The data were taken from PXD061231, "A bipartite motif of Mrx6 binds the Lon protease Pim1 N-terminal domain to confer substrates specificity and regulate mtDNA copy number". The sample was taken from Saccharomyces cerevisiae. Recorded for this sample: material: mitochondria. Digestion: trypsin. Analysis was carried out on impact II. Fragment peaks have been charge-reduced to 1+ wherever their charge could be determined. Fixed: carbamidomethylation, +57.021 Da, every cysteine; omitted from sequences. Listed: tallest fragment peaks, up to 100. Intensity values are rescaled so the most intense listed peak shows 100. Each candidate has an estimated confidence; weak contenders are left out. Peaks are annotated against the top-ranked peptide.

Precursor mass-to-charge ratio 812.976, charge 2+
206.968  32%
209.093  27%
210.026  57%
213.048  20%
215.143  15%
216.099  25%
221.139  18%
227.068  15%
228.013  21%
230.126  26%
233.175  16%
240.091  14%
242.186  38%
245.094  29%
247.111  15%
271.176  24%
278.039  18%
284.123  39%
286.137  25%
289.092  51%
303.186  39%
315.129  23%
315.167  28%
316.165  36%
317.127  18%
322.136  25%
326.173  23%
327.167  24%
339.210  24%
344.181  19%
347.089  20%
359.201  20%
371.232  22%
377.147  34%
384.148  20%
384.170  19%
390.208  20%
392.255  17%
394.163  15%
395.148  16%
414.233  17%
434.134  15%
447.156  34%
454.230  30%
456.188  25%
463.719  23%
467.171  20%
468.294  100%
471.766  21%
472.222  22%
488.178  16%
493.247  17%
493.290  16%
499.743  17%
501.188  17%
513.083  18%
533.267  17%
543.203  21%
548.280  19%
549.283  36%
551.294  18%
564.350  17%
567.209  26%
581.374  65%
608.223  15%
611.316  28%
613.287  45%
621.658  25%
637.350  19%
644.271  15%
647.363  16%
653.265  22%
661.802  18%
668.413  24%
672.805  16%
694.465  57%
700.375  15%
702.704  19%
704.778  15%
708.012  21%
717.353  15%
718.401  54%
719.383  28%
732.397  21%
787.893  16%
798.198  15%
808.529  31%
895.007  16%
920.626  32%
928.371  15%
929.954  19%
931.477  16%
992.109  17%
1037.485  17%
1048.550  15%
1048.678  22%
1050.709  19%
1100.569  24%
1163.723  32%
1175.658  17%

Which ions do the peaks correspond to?
y4 at 468.294; y5 at 581.374; y6 at 694.465; y8 at 920.626; y9 at 1048.678; y10 at 1163.723; b3 at 315.167; b8 at 931.477; y5-NH3 at 564.350

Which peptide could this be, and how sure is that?
ISNFDQLLILPPVR
Confidence: firm

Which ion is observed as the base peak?
For m/z 468.294, the assignment is y4: the last 4 residues (PPVR), charge 1+.